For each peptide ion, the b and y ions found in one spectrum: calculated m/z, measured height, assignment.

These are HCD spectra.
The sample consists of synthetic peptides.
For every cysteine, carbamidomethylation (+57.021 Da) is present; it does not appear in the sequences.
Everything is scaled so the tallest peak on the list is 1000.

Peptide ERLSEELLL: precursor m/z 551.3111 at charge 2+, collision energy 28
970.520: 276 <b8>
857.436: 1000 <b7>
744.352: 412 <b6>
615.310: 31 <b5>
486.267: 13 <b4>
485.764: 22 <b8^2>
429.222: 75 <b7^2>
399.235: 7 <b3>
372.680: 44 <b6^2>
358.270: 3 <y3>
286.151: 4 <b2>
245.186: 173 <y2>
132.102: 133 <y1>

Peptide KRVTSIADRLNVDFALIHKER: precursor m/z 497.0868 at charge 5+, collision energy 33
900.510: 55 <b16^2>
866.521: 101 <y7>
843.968: 114 <b15^2>
808.449: 88 <b14^2>
795.484: 131 <y6>
734.915: 186 <b13^2>
682.399: 333 <y5>
671.367: 46 <y11^2>
666.369: 73 <y17^3>
638.370: 44 <b17^3>
637.358: 113 <y16^3>
627.867: 105 <b11^2>
614.346: 64 <y10^2>
600.676: 144 <b16^3>
599.664: 1000 <y15^3>
575.985: 168 <y14^3>
572.352: 110 <b5>
569.315: 725 <y4>
564.812: 132 <y9^2>
539.302: 33 <b14^3>
537.642: 73 <y13^3>
514.304: 36 <b9^2>
507.298: 257 <y8^2>
490.279: 162 <b13^3>
485.319: 20 <b4>
433.764: 244 <y7^2>
432.257: 443 <y3>
418.914: 43 <b11^3>
398.245: 177 <y6^2>
384.272: 14 <b3>
343.221: 36 <b6^2>
341.703: 190 <y5^2>
304.162: 124 <y2>
286.679: 46 <b5^2>
285.161: 563 <y4^2>
243.163: 24 <b4^2>
228.138: 30 <y5^3>
192.640: 13 <b3^2>
175.119: 563 <y1>

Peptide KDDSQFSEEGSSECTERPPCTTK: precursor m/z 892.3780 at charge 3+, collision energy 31
1426.560: 129 <b13>
1378.609: 167 <y11>
1274.016: 452 <y22^2>
1265.011: 269 <b22^2>
1249.566: 195 <y10>
1216.502: 186 <y21^2>
1214.487: 123 <b21^2>
1210.486: 111 <b11>
1158.989: 358 <y20^2>
1123.454: 130 <b10>
1115.473: 257 <y19^2>
1089.536: 135 <y9>
1066.432: 188 <b9>
1051.444: 818 <y18^2>
988.488: 130 <y8>
986.895: 611 <b17^2>
977.909: 1000 <y17^2>
937.390: 239 <b8>
934.393: 249 <y16^2>
869.872: 409 <y15^2>
859.445: 231 <y7>
808.347: 134 <b7>
805.351: 451 <y14^2>
733.324: 228 <y12^2>
721.315: 420 <b6>
703.344: 975 <y6>
689.808: 113 <y11^2>
625.287: 323 <y10^2>
606.292: 101 <y5>
574.247: 254 <b5>
446.188: 136 <b4>
430.226: 171 <y7^2>
359.156: 355 <b3>
349.208: 178 <y3>
248.160: 395 <y2>
244.129: 254 <b2>
147.113: 323 <y1>

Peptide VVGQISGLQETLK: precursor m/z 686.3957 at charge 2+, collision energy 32
1272.716: 23 <y12>
1173.647: 703 <y11>
1116.626: 40 <y10>
988.567: 523 <y9>
875.483: 1000 <y8>
788.451: 333 <y7>
754.446: 12 <b8>
731.430: 109 <y6>
618.346: 113 <y5>
584.340: 11 <b6>
497.308: 53 <b5>
494.787: 16 <y9^2>
490.287: 110 <y4>
438.245: 13 <y8^2>
384.224: 162 <b4>
361.245: 76 <y3>
260.197: 31 <y2>
256.166: 60 <b3>
199.144: 477 <b2>
147.113: 76 <y1>

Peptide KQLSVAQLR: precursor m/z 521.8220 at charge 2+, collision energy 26
914.542: 750 <y8>
868.525: 30 <b8>
786.483: 1000 <y7>
755.441: 23 <b7>
673.399: 537 <y6>
627.382: 19 <b6>
586.367: 133 <y5>
556.345: 51 <b5>
487.299: 217 <y4>
457.775: 97 <y8^2>
457.277: 33 <b4>
416.262: 62 <y3>
370.245: 121 <b3>
337.203: 10 <y6^2>
288.203: 33 <y2>
257.161: 114 <b2>
175.119: 79 <y1>

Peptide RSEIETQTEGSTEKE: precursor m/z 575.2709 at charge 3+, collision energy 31
1109.496: 23 <y10>
1074.506: 26 <b9>
1008.448: 28 <y9>
945.464: 90 <b8>
880.389: 529 <y8>
844.416: 378 <b7>
779.342: 329 <y7>
716.357: 360 <b6>
650.299: 730 <y6>
615.310: 1000 <b5>
593.278: 119 <y5>
566.267: 45 <b10^2>
506.246: 120 <y4>
486.267: 466 <b4>
473.235: 114 <b8^2>
440.698: 54 <y8^2>
422.712: 39 <b7^2>
405.198: 76 <y3>
373.183: 192 <b3>
358.682: 158 <b6^2>
308.158: 49 <b5^2>
276.155: 269 <y2>
203.103: 61 <y3^2>
148.060: 163 <y1>

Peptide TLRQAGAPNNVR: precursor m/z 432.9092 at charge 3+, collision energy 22
798.422: 2 <y8>
727.385: 27 <y7>
698.394: 485 <b7>
627.357: 156 <b6>
599.326: 601 <y5>
598.336: 27 <y11^2>
570.336: 25 <b5>
561.804: 2 <b11^2>
541.794: 109 <y10^2>
502.273: 119 <y4>
499.299: 20 <b4>
455.249: 10 <b9^2>
398.227: 16 <b8^2>
388.230: 60 <y3>
371.240: 18 <b3>
364.196: 2 <y7^2>
349.701: 125 <b7^2>
314.182: 76 <b6^2>
300.167: 1000 <y5^2>
285.672: 16 <b5^2>
274.187: 11 <y2>
250.153: 8 <b4^2>
215.139: 13 <b2>
175.119: 11 <y1>

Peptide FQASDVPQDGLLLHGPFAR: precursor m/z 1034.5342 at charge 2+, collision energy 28
1792.934: 20 <y17>
1521.770: 46 <b14>
1519.838: 47 <y14>
1420.770: 1000 <y13>
1384.711: 19 <b13>
1195.658: 51 <y11>
1080.631: 307 <y10>
988.437: 79 <b9>
910.526: 85 <y8>
896.971: 159 <y17^2>
861.452: 109 <y16^2>
817.936: 20 <y15^2>
797.442: 90 <y7>
760.423: 261 <y14^2>
710.888: 446 <y13^2>
684.358: 244 <y6>
648.299: 243 <b6>
549.230: 144 <b5>
547.299: 324 <y5>
490.277: 61 <y4>
434.203: 18 <b4>
347.171: 76 <b3>
276.134: 219 <b2>
175.119: 49 <y1>

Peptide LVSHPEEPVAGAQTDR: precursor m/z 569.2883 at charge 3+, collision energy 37
1269.607: 25 <y12>
1187.605: 2 <b12>
1172.554: 4 <y11>
1116.568: 14 <b11>
1059.547: 9 <b10>
1043.512: 7 <y10>
988.510: 85 <b9>
914.469: 47 <y9>
889.441: 86 <b8>
817.416: 75 <y8>
796.887: 2 <y15^2>
792.389: 650 <b7>
718.348: 1000 <y7>
663.346: 104 <b6>
647.311: 768 <y6>
590.289: 181 <y5>
558.788: 3 <b11^2>
530.277: 5 <b10^2>
522.259: 3 <y10^2>
519.252: 313 <y4>
494.759: 9 <b9^2>
457.738: 13 <y9^2>
445.224: 190 <b8^2>
437.251: 260 <b4>
396.698: 58 <b7^2>
391.194: 281 <y3>
359.678: 11 <y7^2>
332.177: 10 <b6^2>
300.192: 6 <b3>
295.648: 23 <y5^2>
290.146: 70 <y2>
260.130: 41 <y4^2>
213.160: 140 <b2>
196.100: 3 <y3^2>
175.119: 412 <y1>